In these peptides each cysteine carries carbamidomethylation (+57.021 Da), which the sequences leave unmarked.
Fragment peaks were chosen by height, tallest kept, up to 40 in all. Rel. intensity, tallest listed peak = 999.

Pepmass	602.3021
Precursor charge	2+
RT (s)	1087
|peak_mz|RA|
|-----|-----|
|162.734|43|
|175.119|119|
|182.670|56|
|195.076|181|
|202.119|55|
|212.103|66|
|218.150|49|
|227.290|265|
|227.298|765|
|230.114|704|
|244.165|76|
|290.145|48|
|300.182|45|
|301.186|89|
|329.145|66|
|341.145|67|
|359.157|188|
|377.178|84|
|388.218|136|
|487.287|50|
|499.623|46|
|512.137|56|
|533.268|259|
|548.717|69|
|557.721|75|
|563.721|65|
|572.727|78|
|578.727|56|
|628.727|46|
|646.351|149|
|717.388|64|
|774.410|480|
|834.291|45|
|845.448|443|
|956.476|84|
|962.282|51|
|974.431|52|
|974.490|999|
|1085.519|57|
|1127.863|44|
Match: TQEAGALGVSDR - 99%
Molecular formula: C48H82N16O20
Theoretical neutral mass: 1202.5891 Da
Precursor error: +0.4 ppm
Matched intensity: 62%
Observed mass: 1202.590 Da
Order not shown by the fragments: T1-Q2, G8-V9
Peak annotations:
y10	974.49
b2	230.11
y8	774.41
y9	845.45
y5	533.27
b3	359.16
y6	646.35
y1	175.12
y3	377.18
y10-H2O	956.48
b3-H2O	341.15
QEA internal	329.15
b2-H2O	212.10
y7	717.39
y11-NH3	1085.52
a2	202.12
y2	290.15

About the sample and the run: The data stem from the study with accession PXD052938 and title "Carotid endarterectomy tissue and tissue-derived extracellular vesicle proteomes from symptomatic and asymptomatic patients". Sample: Homo sapiens. The protein sample was treated with trypsin for digestion. Spectra were recorded on Orbitrap Exploris 480 using HCD fragmentation.